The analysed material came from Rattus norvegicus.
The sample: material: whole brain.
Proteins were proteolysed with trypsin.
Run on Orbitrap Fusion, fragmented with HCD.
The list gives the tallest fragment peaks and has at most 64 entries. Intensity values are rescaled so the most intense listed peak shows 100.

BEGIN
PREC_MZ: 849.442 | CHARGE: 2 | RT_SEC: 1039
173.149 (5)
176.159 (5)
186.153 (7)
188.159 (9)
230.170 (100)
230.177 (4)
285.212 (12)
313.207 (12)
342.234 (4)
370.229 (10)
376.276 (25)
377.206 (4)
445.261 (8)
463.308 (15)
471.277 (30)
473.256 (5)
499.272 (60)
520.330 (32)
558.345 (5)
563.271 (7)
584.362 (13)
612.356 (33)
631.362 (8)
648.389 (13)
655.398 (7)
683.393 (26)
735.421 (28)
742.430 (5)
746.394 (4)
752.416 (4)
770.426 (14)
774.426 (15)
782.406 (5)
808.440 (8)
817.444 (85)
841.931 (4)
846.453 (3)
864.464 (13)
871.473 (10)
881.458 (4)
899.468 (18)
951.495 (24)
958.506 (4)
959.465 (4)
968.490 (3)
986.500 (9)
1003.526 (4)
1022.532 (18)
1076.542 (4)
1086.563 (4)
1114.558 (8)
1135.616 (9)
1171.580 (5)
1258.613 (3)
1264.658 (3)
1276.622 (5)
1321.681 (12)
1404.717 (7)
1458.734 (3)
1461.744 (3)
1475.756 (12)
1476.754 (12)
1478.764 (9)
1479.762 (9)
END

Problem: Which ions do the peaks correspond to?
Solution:
y1 376.276
y2 463.308
y3 520.330
y4 648.389
y5 735.421
y6 864.464
y7 951.495
y8 1022.532
y9 1135.616
y10 1264.658
y11 1321.681
b1 377.206
b3 563.271
y4-NH3 631.362
y6-H2O 846.453
b2-CH4SO 370.229
b3-CH4SO 499.272
b4-CH4SO 612.356
b5-CH4SO 683.393
b6-CH4SO 770.426
b7-CH4SO 899.468
b8-CH4SO 986.500
b9-CH4SO 1114.558
b10-CH4SO 1171.580
b11-CH4SO 1258.613
p-CH4SO++ 817.444
cleaved tag 230.170

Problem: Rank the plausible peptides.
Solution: (tmt)-M(ox)GELASESQGSK(tmt)
P(correct): 0.99

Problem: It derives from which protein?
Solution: BAR/IMD domain-containing adapter protein 2 (Baiap2, Q6GMN2), residues 59 to 70.

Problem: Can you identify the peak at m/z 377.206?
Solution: m/z 377.206 is labelled b1, which refers to the first residue (M), charge 1+.